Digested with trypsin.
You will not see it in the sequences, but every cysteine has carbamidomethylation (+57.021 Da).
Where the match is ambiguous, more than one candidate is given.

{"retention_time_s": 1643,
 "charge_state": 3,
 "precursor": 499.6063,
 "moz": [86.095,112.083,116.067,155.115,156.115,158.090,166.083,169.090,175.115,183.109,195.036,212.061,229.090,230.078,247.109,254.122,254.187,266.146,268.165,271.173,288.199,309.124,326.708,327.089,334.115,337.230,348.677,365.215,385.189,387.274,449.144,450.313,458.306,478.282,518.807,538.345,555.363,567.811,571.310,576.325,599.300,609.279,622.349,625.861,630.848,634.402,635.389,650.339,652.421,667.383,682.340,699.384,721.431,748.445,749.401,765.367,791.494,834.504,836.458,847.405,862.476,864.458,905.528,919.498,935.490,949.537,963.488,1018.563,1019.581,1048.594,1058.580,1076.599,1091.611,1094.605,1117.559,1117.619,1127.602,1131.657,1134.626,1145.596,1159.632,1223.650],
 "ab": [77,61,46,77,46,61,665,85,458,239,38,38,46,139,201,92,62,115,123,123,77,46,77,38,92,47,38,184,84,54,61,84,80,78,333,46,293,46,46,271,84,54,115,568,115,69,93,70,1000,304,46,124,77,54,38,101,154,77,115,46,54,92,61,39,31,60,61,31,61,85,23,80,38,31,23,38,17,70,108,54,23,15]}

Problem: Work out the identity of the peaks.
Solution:
  86.095 imm L/I
  158.090 y1-NH3
  175.115 y1
  229.090 internal NN
  230.078 internal DN
  247.109 b2
  268.165 internal PAV
  271.173 y2-NH3
  288.199 y2
  326.708 y6 2+
  365.215 internal PPAV
  385.189 internal NNR
  387.274 y3
  458.306 y4
  478.282 prec-CH4SO 3+
  518.807 y9 2+
  538.345 y5-NH3
  555.363 y5
  567.811 y10-NH3 2+
  576.325 y10 2+
  625.861 y11 2+
  635.389 y6-NH3
  652.421 y6
  667.383 y12-CH4SO 2+
  699.384 y12 2+
  791.494 y7-NH3
  905.528 y8-NH3
  1019.581 y9-NH3
  1134.626 y10-NH3
  1145.596 b11-CH4SO

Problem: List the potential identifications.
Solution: VM(+15.99)VDNNRPPAVLR - 0.99

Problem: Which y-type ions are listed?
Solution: y1, y2, y3, y4, y5, y6, y9, y10, y11 and y12.